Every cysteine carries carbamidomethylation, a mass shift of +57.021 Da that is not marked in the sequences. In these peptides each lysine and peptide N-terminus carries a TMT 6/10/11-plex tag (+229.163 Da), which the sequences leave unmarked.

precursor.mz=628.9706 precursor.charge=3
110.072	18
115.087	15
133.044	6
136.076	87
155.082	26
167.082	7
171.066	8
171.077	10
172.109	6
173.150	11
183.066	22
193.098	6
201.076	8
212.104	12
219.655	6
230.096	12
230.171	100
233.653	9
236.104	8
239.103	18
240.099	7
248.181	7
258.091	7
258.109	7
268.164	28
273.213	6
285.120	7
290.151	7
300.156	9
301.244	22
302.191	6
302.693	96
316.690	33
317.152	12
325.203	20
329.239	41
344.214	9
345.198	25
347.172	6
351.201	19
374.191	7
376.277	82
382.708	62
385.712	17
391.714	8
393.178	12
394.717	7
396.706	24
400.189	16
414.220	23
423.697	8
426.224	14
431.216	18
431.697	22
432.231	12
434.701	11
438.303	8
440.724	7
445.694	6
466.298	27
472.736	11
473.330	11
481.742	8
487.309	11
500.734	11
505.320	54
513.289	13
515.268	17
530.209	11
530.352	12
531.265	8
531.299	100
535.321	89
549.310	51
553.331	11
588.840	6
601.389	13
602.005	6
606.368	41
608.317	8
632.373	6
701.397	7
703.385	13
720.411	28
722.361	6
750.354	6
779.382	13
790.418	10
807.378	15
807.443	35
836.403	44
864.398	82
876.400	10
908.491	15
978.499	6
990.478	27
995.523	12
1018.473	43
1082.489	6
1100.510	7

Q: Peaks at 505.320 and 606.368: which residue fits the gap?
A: The gap comes to 101.048. The residue that fits is threonine (T), residue mass 101.048.

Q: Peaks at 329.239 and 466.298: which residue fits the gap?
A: Here the gap is 137.059, a match for histidine (H) with its residue mass of 137.059.

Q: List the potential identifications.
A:
* VHS(+79.97)PCSTSNTEK (99%)

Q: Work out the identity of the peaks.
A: imm H = 110.072, imm C(cam) = 133.044, intact tag = 230.171, b2++ = 233.653, b3-H3PO4++ = 268.164, a1 = 301.244, b4-H3PO4++ = 316.690, b3++ = 317.152, b1 = 329.239, y1 = 376.277, b5-H3PO4++ = 396.706, a2 = 438.303, b5++ = 445.694, b2 = 466.298, y2-H2O = 487.309, y2 = 505.320, b3-H3PO4 = 535.321, y3 = 606.368, b4-H3PO4 = 632.373, y4-NH3 = 703.385, y4 = 720.411, y5-NH3 = 790.418, y5 = 807.443, y6 = 908.491, y7-NH3 = 978.499, y7 = 995.523

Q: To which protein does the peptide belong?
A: RNA-binding region-containing protein 3 (Rnpc3, Q3UZ01), residues 106 to 117.

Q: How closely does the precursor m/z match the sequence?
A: Against the calculated m/z of 628.9691, the error is +2.4 ppm.

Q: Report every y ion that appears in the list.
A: y1, y2, y3, y4, y5, y6 and y7.